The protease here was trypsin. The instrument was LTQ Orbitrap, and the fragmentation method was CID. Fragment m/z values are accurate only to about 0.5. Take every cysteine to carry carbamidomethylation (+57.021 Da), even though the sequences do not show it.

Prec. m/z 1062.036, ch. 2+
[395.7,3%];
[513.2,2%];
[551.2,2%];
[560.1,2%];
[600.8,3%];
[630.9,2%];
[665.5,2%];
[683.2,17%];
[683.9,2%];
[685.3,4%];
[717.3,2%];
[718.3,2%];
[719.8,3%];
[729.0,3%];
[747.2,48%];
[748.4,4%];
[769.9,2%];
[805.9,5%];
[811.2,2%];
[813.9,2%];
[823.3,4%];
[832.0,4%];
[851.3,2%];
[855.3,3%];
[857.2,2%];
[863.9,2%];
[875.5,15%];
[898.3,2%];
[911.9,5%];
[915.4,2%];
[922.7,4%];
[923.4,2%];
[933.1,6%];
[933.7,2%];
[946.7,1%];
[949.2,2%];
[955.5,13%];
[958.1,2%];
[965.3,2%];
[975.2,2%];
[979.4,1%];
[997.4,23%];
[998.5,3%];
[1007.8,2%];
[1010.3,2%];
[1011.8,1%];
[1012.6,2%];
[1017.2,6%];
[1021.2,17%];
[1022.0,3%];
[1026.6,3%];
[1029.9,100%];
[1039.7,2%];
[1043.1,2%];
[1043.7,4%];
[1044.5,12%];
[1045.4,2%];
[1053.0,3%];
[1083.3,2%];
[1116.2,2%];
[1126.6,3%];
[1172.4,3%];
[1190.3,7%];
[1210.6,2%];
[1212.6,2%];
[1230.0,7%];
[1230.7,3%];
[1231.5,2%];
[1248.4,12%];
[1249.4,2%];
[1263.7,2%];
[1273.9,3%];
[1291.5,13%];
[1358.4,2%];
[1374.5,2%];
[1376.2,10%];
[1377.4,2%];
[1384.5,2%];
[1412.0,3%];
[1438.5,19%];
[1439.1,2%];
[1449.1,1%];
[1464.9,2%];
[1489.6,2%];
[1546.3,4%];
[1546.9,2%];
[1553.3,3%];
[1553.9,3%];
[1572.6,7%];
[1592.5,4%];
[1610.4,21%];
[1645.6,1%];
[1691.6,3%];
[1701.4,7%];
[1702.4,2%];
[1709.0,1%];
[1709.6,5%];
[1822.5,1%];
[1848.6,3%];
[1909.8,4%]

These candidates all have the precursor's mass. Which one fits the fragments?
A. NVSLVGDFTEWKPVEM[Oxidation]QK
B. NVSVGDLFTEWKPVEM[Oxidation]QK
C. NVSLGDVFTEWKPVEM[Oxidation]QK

A, i.e. NVSLVGDFTEWKPVEM[Oxidation]QK. Matching the b and y ions to the spectrum gives 26 for A, 20 for B and 23 for C.

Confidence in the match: high, 99%
Peak labels:
747.2  y6
1610.4  y13
1438.5  y11
875.5  y7
1291.5  y10
955.5  y16++
1248.4  b11
1044.5  b10-H2O or y8-NH3
1376.2  b12
1190.3  y9
1572.6  b14
933.1  b9
1709.6  y14
911.9  y15++
1909.8  y16
685.3  b7
748.4  y6 iso1
1592.5  y13-H2O
1691.6  y14-H2O
1848.6  b16
719.8  y11++
1172.4  y9-H2O
1053.0  precursor-H2O++
855.3  y14++
1249.4  b11 iso1
513.2  b5
1377.4  b12 iso1